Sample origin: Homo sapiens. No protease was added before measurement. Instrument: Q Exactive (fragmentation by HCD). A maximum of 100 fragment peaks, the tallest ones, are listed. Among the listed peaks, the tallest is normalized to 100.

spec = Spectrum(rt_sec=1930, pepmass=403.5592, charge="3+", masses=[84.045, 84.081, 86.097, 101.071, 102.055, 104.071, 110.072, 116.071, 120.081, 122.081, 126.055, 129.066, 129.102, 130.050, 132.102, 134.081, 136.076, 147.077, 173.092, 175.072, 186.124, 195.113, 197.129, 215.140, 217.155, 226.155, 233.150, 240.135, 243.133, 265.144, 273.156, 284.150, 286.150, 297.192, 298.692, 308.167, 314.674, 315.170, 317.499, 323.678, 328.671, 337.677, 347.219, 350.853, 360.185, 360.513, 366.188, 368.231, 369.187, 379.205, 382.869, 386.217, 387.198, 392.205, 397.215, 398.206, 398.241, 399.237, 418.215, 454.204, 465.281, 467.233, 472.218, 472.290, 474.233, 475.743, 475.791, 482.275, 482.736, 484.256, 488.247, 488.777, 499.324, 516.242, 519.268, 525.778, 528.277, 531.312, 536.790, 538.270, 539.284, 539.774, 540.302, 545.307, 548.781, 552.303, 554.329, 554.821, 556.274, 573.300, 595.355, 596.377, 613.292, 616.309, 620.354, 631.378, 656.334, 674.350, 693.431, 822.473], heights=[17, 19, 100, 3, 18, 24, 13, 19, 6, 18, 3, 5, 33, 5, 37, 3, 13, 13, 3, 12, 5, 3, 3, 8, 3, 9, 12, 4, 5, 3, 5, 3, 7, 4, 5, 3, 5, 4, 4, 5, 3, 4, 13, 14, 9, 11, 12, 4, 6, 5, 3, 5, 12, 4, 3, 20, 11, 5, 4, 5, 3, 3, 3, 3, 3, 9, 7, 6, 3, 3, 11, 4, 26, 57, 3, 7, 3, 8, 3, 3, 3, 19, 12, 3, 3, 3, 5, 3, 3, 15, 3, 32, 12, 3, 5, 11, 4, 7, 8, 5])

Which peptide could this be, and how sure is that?
RETEPPPKAAL
Estimated probability: 99%

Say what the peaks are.
Imm-L/I at 86.097 | b4 at 516.242 | y1 at 132.102 | y6 at 596.377 | y5 at 499.324 | Imm-K-NH3 at 84.081 | Imm-E at 102.055 | Imm-E-H2O at 84.045 | y7(2+) at 347.219 | b5 at 613.292 | b3 at 387.198 | a4 at 488.247 | y7 at 693.431 | b2 at 286.150 | b3-H2O at 369.187 | y6(2+) at 298.692 | y8 at 822.473 | internal-PKA at 297.192 | internal-PKAA at 368.231 | b10(2+) at 539.284 | internal-PPKAA at 465.281

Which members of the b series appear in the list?
b2, b3, b4, b5 and b10.